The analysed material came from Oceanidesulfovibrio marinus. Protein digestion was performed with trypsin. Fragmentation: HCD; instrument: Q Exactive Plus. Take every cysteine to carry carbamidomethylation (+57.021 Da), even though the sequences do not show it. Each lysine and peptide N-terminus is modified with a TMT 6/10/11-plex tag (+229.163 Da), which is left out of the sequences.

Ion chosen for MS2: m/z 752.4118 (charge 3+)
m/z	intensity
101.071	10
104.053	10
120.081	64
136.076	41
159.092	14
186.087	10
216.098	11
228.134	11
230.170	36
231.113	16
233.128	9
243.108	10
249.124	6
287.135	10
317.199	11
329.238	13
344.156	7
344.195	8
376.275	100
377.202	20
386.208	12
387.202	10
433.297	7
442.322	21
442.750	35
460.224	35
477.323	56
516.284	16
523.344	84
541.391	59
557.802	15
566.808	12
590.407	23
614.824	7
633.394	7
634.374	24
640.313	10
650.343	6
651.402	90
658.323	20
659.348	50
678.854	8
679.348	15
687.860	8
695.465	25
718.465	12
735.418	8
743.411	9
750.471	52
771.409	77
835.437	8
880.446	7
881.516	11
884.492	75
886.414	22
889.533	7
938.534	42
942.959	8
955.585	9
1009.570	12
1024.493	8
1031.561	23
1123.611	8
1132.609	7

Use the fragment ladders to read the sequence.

The 3+ precursor ion, m/z 752.4118, has neutral mass 2254.214 Da.

Take water plus a proton (19.018) as the start and read the y series from the C-terminus:
y1 376.275: +357.257 = K(+229.16)
y2 523.344: +147.069 = F
y3 651.402: +128.058 = Q
y4 750.471: +99.069 = V
y5 881.516: +131.045 = M
y6 938.534: +57.018 = G
y7 1009.570: +71.036 = A
y8 1123.611: +114.041 = N
End of the y ladder to MH+: 1131.61 = a stretch that the mass alone does not identify

Series: b; read from: N-terminus; start: a proton (1.007):
b2 460.224: +459.217 = possibly D + D, after taking off the terminal +229.16
b4 658.323: +198.099 = perhaps P + T (order unknown)
b5 771.409: +113.086 = L/I
b6 884.492: +113.083 = L/I
b7 1031.561: +147.069 = F
b8 1132.609: +101.048 = T

That gives [459.217][198.099]LLFTNAGMVQFK; these steps do not settle the rest. L stands for leucine or isoleucine, which have the same mass.

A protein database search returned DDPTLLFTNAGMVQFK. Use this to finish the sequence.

459.217 Da is [+229.1629]-DD, whose residues add up to 459.217.
198.099 Da is PT, whose residues add up to 198.100.
The peptide's calculated mass is 2254.207 Da.

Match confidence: 99%
Interpreted peaks: imm(Q) at 101.071; imm(M) at 104.053; imm(F) at 120.081; int(NA) at 186.087; int(TN) at 216.098; int(VQ) at 228.134; tag ion at 230.170; int(FT-H2O) at 231.113; int(NAG) at 243.108; int(FT) at 249.124; int(TNA) at 287.135; a1 at 317.199; int(TNAG) at 344.156; y1 at 376.275; b2 at 460.224; y2 at 523.344; y3-H2O at 633.394; y3-NH3 at 634.374; b4-H2O at 640.313; y3 at 651.402; b4 at 658.323; a5 at 743.411; y4 at 750.471; b5 at 771.409; y5 at 881.516; b6 at 884.492; y6 at 938.534; y7 at 1009.570; b7 at 1031.561; y8 at 1123.611; b8 at 1132.609